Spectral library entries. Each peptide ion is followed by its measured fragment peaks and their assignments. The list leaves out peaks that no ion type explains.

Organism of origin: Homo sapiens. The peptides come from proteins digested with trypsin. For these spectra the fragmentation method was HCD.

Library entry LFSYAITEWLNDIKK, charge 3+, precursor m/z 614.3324
120.081	628	imm F
129.103	58	y1-H2O+
130.086	27	y1-NH3+
136.076	35	imm Y
147.112	46	y1+
159.092	43	imm W
207.113	12	internal FS-CO
223.107	135	internal SY-CO
233.165	999	a2+
235.107	52	internal FS
251.102	141	internal SY
257.196	13	y2-H2O+
261.160	313	b2+
275.207	67	y2+
304.130	26	internal SYA-H2O
322.139	284	internal SYA
330.182	26	b3-H2O+
343.162	10	internal LND
348.192	50	b3+
388.291	70	y3+
435.223	46	internal SYAI
469.208	39	internal FSYA
503.318	52	y4+
529.236	12	internal WLND
564.280	26	b5-H2O+
573.812	25	y9++
582.294	25	b5+
617.361	154	y5+
630.354	28	y10++
665.873	66	y11++
677.363	13	b6-H2O+
730.447	131	y6+
747.400	44	y12++
790.919	340	y13++
855.439	30	y14-H2O++
864.454	66	y14++
916.525	189	y7+
1045.571	116	y8+
1146.612	273	y9+
1259.688	54	y10+
1330.730	34	y11+
Probability: 99%

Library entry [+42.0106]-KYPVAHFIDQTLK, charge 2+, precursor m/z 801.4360
110.072	52	imm H
120.081	124	imm F
129.102	205	y1-H2O+
143.118	97	a1+
147.113	152	y1+
169.133	75	internal PV-CO
171.113	341	b1+
197.129	71	internal PV
260.198	80	y2+
261.125	55	internal YP
306.183	89	a2+
316.164	69	b2-H2O+
334.176	152	b2+
361.246	78	y3+
431.229	43	b3+
489.302	76	y4+
501.276	88	y8++
536.788	57	y9++
586.325	65	y10++
604.326	66	y5+
634.853	999	y11++
662.836	90	b11-H2O++
716.386	178	y12++
717.418	132	y6+
792.436	126	parent-H2O++
864.483	233	y7+
1001.538	301	y8+
1072.575	316	y9+
1171.651	105	y10+
1250.708	59	y11-H2O+
1268.699	924	y11+
1431.772	131	y12+
Probability: 99%

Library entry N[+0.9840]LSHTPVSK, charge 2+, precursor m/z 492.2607
110.071	222	imm H
129.102	513	y1-H2O+
130.086	187	y1-NH3+
147.112	329	y1+
197.128	256	internal PV
201.123	999	a2+
207.087	31	internal SH-H2O
216.133	74	y2-H2O+
225.097	72	internal SH
229.117	295	b2+
234.144	602	y2+
298.137	35	b3-H2O+
325.683	71	y6-H2O++
326.146	53	internal SHT
334.687	206	y6++
369.199	275	y7-H2O++
378.205	741	y7++
425.215	70	a4+
430.266	543	y4+
434.746	208	y8++
453.207	95	b4+
483.256	615	parent-H2O++
513.298	69	y5-H2O+
531.313	511	y5+
536.246	66	b5-H2O+
554.255	504	b5+
650.359	51	y6-H2O+
668.372	286	y6+
732.362	159	b7-H2O+
737.386	159	y7-H2O+
750.377	368	b7+
755.401	840	y7+
819.399	78	b8-H2O+
837.409	71	b8+
Probability: 99%